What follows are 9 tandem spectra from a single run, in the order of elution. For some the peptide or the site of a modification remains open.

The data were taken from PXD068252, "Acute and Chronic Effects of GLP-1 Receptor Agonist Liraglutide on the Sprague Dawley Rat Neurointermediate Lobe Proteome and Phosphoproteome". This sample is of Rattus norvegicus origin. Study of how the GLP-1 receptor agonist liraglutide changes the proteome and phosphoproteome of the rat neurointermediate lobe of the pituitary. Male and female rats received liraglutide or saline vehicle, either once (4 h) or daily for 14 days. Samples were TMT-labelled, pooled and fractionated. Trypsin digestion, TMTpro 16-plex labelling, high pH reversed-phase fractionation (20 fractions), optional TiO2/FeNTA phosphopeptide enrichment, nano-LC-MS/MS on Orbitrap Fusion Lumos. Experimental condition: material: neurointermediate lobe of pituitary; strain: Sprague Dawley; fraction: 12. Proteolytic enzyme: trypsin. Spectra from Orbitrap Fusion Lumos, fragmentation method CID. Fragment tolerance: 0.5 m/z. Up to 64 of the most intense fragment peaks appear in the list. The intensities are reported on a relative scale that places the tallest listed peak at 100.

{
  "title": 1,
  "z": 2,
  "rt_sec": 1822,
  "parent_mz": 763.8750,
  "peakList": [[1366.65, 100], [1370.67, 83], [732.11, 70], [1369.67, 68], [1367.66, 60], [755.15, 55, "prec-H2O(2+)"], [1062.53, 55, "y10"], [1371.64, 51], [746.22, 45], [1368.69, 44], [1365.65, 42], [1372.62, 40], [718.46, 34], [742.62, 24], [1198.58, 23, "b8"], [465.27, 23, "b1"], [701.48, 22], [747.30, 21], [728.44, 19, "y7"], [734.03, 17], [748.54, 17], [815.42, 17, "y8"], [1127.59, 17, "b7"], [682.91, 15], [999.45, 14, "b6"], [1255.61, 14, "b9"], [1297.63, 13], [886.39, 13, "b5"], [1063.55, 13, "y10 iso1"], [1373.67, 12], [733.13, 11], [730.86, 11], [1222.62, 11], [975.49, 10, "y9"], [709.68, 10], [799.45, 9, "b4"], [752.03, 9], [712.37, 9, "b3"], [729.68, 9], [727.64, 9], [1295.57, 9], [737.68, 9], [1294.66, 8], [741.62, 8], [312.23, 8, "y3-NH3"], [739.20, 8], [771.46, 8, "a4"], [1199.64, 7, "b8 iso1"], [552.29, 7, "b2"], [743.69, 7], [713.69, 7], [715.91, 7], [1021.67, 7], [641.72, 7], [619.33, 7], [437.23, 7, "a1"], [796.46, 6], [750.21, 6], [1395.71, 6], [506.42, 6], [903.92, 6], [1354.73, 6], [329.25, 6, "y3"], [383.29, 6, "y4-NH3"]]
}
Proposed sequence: [+304.2071]-C[+57.0215]SC[+57.0215]SSLQAGPR
Match confidence: 0.99
Modified residues: a TMTpro tag on the N-terminus, carbamidomethylation on C1 and carbamidomethylation on C3; Matched intensity: 26%; Cleavages seen: 9 of 10; Protein: Kelch domain-containing protein 8B (Klhdc8b, Q5XIA9); Position in protein: 320-330; Measured neutral mass: 1525.735 Da; Order not shown by the fragments: P10-R11

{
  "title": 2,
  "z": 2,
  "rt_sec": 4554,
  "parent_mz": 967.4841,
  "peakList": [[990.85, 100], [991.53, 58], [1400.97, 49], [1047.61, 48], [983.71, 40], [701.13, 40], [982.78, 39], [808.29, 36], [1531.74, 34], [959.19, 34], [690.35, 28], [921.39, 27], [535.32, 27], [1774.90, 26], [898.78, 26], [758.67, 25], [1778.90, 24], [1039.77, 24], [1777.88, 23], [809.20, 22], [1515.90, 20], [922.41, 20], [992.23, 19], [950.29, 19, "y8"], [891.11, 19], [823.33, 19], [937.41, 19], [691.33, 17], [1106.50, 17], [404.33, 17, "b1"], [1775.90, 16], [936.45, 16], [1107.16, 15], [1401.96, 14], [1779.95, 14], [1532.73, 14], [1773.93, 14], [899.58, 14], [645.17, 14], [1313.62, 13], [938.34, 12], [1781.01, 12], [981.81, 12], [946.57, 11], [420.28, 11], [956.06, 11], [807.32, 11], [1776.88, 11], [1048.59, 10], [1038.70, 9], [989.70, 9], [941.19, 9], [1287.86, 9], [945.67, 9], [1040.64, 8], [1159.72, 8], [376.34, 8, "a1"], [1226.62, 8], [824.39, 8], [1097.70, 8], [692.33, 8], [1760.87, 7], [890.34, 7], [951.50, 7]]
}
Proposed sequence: [+304.2071]-VSMSSTSQGSNIFER
Match confidence: 0.60
Measured neutral mass: 1932.954 Da

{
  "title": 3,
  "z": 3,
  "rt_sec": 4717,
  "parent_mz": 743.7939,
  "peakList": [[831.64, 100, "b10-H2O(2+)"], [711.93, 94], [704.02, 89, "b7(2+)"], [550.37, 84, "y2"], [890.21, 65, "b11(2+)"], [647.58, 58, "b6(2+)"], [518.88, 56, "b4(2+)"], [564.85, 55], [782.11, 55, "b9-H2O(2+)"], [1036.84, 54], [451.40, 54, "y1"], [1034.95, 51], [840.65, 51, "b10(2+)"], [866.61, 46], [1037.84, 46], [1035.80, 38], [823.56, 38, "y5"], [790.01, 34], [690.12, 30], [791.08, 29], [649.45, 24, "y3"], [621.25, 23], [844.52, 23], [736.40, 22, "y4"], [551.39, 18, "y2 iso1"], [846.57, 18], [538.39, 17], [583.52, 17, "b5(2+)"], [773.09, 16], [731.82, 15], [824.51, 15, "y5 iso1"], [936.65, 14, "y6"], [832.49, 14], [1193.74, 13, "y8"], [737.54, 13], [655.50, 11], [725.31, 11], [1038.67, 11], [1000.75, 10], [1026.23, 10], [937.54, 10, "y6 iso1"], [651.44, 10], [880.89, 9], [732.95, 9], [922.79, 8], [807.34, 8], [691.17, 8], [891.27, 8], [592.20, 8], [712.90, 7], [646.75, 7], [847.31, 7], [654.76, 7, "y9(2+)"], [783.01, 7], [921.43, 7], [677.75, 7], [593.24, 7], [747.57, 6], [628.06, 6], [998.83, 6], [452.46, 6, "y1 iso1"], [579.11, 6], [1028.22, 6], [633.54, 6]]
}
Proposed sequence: [+304.2071]-K[+304.2071]LADEQLSSVVK[+304.2071]
Match confidence: 0.99
Modified residues: a TMTpro tag on the N-terminus, a TMTpro tag on K1 and a TMTpro tag on K12; Matched intensity: 49%; Cleavages seen: 9 of 11; Measured neutral mass: 2228.360 Da; Order not shown by the fragments: K1-A3

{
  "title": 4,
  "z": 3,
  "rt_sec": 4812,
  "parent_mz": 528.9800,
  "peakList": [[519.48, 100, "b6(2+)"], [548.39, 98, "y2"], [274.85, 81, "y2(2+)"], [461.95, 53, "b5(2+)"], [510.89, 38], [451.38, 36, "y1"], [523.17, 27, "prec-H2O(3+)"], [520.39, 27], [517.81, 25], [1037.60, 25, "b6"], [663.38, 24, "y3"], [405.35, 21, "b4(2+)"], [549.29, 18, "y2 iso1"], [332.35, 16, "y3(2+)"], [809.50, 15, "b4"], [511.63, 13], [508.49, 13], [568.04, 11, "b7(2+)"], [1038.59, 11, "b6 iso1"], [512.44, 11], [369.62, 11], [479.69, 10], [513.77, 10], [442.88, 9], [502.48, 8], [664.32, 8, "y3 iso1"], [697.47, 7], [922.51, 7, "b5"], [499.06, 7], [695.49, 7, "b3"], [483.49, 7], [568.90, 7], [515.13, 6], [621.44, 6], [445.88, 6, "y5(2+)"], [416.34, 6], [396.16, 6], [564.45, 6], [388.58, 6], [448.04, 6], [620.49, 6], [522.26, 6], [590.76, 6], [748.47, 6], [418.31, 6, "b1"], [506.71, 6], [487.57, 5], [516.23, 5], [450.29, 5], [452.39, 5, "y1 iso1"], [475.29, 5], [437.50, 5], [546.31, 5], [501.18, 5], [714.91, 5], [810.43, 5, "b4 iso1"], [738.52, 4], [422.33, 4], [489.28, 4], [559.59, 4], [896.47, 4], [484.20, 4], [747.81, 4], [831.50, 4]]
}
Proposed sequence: [+304.2071]-LNYNLDPK[+304.2071]
Match confidence: 0.99
Modified residues: a TMTpro tag on the N-terminus and a TMTpro tag on K8; Matched intensity: 63%; Cleavages seen: 6 of 7; Measured neutral mass: 1583.918 Da; Order not shown by the fragments: N2-Y3

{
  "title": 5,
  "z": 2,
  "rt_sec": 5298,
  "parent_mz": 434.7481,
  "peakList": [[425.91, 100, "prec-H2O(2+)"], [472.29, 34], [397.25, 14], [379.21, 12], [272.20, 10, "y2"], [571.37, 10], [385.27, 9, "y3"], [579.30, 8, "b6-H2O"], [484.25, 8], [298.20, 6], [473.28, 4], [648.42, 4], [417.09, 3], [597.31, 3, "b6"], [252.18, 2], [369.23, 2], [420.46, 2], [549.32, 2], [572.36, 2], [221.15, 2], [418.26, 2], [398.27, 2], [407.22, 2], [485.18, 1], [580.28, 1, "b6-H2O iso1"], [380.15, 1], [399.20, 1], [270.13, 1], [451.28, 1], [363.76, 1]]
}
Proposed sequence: [+42.0106]-EAAAVLPR
Match confidence: 0.90
Modified residues: acetylation on the N-terminus; Matched intensity: 53%; Cleavages seen: 2 of 7; Protein: Olfactomedin-like 2A (Olfml2a, D3ZMR0); Position in protein: 2-9; Measured neutral mass: 867.482 Da; Order not shown by the fragments: E1-V5, P7-R8

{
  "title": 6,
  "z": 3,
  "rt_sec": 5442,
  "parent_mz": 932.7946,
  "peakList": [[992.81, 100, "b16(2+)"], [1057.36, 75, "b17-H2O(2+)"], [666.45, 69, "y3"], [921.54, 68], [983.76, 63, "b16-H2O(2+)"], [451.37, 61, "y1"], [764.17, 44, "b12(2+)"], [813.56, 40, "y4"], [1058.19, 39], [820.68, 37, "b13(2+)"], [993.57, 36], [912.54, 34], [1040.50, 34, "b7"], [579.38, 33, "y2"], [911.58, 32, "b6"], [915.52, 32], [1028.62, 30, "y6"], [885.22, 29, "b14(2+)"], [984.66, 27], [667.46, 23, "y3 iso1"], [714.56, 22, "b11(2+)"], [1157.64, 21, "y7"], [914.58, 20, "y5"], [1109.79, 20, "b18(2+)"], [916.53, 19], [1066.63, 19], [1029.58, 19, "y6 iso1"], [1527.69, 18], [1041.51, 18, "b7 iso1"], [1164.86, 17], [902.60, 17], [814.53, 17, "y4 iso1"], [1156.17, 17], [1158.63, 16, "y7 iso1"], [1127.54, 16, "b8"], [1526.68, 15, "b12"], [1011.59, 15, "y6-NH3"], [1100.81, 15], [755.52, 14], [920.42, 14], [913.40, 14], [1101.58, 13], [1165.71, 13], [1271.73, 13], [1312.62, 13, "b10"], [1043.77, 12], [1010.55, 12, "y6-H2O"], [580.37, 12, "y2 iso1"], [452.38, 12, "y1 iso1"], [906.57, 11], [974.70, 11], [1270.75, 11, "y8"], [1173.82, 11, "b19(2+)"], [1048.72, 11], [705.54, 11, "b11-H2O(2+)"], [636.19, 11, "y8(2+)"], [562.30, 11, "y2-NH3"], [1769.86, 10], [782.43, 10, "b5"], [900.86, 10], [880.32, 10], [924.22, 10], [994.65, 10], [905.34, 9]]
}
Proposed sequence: [+304.2071]-SDSSTEESGQDVLENTFSQK[+304.2071]
Match confidence: 0.99
Modified residues: a TMTpro tag on the N-terminus and a TMTpro tag on K20; Matched intensity: 64%; Cleavages seen: 14 of 19; Protein: Golgin B1 (Golgb1, G3V6A8); Position in protein: 537-556; Measured neutral mass: 2795.362 Da; Order not shown by the fragments: S1-T5, G9-Q10

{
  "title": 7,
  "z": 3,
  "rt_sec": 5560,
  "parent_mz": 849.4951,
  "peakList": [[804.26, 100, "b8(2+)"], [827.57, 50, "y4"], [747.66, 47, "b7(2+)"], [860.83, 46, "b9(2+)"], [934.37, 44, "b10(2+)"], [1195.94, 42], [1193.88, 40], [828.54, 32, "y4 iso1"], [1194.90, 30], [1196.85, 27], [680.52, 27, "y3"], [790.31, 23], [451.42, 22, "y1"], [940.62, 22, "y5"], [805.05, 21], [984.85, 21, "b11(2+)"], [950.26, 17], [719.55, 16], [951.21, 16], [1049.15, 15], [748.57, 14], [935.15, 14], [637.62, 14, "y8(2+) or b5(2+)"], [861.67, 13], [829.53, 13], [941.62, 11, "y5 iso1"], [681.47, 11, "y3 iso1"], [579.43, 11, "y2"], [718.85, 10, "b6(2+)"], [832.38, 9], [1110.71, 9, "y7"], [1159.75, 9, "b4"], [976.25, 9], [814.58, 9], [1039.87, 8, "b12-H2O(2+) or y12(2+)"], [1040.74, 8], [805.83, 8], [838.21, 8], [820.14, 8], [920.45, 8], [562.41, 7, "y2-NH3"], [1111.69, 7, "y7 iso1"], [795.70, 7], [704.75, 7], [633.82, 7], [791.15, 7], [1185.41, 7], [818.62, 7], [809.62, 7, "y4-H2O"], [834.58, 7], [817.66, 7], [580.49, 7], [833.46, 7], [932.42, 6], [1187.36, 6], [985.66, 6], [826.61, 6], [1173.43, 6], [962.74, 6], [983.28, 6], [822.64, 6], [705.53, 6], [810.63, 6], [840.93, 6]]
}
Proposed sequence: [+304.2071]-YK[+304.2071]VC[+57.0215]NYGLIFTQK[+304.2071]
Match confidence: 0.99
Modified residues: a TMTpro tag on the N-terminus, a TMTpro tag on K2, carbamidomethylation on C4 and a TMTpro tag on K13; Matched intensity: 51%; Cleavages seen: 8 of 12; Protein: Non-selective voltage-gated ion channel VDAC3 (Vdac3, Q9R1Z0); Position in protein: 62-74; Measured neutral mass: 2545.463 Da; Order not shown by the fragments: Y1-C4, N5-Y6

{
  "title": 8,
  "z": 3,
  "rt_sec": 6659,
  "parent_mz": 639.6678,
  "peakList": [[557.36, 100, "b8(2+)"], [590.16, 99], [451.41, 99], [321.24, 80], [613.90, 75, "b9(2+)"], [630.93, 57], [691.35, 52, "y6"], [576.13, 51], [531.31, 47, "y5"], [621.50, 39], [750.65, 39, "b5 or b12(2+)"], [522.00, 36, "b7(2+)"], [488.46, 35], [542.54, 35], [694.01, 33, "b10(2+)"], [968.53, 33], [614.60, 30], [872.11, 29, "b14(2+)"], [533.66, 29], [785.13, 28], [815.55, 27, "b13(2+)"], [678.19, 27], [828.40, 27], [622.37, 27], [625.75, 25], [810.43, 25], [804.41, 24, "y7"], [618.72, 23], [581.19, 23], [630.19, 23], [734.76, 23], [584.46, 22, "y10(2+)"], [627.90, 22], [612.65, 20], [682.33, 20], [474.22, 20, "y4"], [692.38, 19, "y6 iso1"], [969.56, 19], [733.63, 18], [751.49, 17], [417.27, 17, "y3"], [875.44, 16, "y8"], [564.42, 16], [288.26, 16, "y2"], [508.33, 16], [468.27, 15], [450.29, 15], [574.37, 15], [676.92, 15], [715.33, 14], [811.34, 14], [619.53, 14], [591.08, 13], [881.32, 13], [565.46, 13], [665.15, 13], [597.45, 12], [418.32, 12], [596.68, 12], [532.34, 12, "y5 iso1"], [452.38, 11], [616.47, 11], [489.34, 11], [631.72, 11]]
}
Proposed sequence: [+304.2071]-GFAAVYEAIC[+57.0215]GGEIR
Match confidence: 0.90
Modified residues: a TMTpro tag on the N-terminus and carbamidomethylation on C10; Matched intensity: 32%; Cleavages seen: 9 of 14; Protein: Metalloendopeptidase (Tll1, D3Z8U5); Position in protein: 453-467; Measured neutral mass: 1915.982 Da; Order not shown by the fragments: G1-V5, Y6-E7

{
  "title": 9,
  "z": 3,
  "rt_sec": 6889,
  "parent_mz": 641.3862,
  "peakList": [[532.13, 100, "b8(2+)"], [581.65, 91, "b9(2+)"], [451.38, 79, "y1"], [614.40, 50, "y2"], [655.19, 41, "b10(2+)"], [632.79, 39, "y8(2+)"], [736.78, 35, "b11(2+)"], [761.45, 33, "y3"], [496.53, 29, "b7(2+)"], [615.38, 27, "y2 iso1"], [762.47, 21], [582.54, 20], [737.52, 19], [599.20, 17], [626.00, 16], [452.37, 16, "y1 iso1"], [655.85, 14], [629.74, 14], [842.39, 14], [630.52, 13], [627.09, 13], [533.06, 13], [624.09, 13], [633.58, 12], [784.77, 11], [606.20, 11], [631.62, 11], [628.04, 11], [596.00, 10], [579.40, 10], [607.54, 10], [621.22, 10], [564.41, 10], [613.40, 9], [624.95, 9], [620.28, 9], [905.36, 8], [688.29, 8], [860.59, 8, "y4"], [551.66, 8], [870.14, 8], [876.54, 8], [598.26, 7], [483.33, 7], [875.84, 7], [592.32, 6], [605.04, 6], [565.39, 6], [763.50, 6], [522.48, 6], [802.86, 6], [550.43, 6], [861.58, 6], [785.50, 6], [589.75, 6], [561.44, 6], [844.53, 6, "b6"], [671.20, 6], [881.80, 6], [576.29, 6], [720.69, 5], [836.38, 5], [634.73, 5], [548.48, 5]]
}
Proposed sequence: [+304.2071]-GLALGQFAVFYK[+304.2071]
Match confidence: 0.99
Modified residues: a TMTpro tag on the N-terminus and a TMTpro tag on K12; Matched intensity: 53%; Cleavages seen: 7 of 11; Protein: Mitochondrial tRNA-specific 2-thiouridylase 1 (Trmu, B1WC37); Position in protein: 386-397; Measured neutral mass: 1921.137 Da; Order not shown by the fragments: G1-L4, G5-Q6